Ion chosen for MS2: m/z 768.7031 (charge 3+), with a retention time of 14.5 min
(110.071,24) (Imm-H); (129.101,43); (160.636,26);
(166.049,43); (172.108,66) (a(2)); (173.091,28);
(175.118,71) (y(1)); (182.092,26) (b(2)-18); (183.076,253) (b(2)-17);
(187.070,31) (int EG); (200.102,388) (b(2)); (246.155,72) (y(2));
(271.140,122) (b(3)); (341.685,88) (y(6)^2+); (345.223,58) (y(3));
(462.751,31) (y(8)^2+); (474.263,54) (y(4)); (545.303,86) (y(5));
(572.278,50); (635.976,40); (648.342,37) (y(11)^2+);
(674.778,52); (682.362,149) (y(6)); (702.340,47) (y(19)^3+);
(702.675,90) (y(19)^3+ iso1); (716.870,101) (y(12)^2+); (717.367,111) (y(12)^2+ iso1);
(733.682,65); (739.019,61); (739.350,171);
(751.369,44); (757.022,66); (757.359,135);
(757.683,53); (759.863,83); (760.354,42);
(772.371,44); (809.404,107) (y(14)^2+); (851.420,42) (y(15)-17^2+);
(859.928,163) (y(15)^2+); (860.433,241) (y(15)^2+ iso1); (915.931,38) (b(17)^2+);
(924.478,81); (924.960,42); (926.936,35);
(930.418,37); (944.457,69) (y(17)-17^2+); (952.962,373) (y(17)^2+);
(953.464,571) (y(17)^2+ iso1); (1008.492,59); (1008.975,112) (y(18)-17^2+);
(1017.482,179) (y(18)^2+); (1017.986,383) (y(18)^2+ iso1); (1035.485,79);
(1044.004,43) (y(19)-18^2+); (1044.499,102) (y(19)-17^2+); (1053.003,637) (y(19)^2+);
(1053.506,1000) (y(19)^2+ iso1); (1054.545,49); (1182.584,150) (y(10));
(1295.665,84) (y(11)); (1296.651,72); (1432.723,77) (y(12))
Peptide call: AQAEGETGQHLEENKHAEVAR
Certainty: high
Could also be: nothing close
Mods: none | Theoretical neutral mass: 2303.0890 Da | Precursor error: -0.7 ppm | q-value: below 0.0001 | Protein: C3H1-type domain-containing protein (TGME49_308870, A0A125YG75) | Position in protein: 333-353 | Taxon: Toxoplasma gondii

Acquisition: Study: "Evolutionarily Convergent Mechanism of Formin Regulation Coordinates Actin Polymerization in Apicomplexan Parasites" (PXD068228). Sample from Toxoplasma gondii ME49. Conditions of this sample: strain: ME49; extract: in-gel tryptic digest. The digesting enzyme was trypsin. For these measurements the instrument was Orbitrap Eclipse.